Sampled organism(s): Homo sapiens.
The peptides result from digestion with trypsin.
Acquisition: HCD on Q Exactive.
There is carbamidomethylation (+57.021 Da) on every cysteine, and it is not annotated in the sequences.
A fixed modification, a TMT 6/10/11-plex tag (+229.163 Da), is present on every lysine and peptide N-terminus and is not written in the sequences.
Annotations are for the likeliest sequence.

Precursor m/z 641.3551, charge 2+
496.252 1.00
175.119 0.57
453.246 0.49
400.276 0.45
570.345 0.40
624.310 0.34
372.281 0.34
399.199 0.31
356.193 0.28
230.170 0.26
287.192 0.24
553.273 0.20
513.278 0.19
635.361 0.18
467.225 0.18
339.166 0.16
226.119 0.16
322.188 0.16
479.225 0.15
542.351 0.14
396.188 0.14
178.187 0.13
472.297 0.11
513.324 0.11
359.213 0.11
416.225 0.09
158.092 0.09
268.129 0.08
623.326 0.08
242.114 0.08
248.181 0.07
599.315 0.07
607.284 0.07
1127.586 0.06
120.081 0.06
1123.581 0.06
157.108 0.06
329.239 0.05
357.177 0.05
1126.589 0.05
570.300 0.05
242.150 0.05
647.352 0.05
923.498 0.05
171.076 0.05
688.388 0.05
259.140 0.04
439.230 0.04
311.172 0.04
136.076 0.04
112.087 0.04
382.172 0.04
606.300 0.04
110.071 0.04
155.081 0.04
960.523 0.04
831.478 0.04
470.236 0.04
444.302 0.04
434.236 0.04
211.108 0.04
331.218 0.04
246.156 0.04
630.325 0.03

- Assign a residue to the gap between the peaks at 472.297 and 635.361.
  The gap comes to 163.064. The residue that fits is tyrosine (Y), residue mass 163.063.

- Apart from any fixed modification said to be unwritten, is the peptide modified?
  None.

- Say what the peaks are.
  175.119: y1 +R, 322.188: y2 +F, 647.352: y5 +PVE, 923.498: y7 +LY, 359.213: b1 +E, 472.297: b2 +L, 635.361: b3 +Y, 831.478: b5 +PV, 960.523: b6 +E, 157.108: y1-18, 158.092: y1-17, 630.325: y5-17, 453.246: y7-18^2, 331.218: a1, 444.302: a2, 112.087: imm R-17, 120.081: imm F, 136.076: imm Y, 230.170: tag ion

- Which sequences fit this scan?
  ELYPVEFR
Reliability: secure
Lower-ranked matches: -

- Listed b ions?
  b1, b2, b3, b5 and b6.

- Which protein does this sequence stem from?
  Sigma intracellular receptor 2 (TMEM97, Q5BJF2), residues 37 to 44.

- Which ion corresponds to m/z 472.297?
  m/z 472.297, ion b2, the first 2 residues (EL), charge 1+.